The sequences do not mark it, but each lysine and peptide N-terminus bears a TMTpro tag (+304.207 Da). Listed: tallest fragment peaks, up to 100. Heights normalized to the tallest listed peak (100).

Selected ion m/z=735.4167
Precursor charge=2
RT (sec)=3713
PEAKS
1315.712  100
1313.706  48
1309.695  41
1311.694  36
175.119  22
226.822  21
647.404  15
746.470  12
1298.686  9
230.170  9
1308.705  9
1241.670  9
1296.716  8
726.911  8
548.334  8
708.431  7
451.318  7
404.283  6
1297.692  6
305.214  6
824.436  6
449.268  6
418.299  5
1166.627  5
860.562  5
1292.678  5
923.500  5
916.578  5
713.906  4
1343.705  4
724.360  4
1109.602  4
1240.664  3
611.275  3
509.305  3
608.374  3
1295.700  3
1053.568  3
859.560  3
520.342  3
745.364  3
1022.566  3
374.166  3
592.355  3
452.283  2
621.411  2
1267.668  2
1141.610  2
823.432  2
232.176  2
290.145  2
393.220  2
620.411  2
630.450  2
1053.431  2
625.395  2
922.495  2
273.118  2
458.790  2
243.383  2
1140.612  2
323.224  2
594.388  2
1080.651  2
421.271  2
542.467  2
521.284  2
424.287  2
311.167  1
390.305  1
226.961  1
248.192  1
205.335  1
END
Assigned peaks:
175.119 y1
647.404 b4
746.470 b5
726.911 parent-NH3^2+
548.334 b3
305.214 cleaved tag
449.268 b2
916.578 b7
724.360 y6
611.275 y5
1295.700 b10
859.560 b6
520.342 a3
374.166 y3-NH3
823.432 y7
290.145 y2
922.495 y8
273.118 y2-NH3
421.271 a2
Peptide matches:
#1 GSVVVLGYTDR (0.99)
Chemical formula: C59[13C]7H109N15[15N]2O20
Theoretical neutral mass: 1468.8210 Da
Precursor mass error: -1.5 ppm
Matched intensity: 21%
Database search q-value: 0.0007
Peptide ends: one end was not made by the enzyme
Order taken from the database: G1-S2, Y8-T9

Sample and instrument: Enzyme: trypsin. The data come from Orbitrap Fusion Lumos.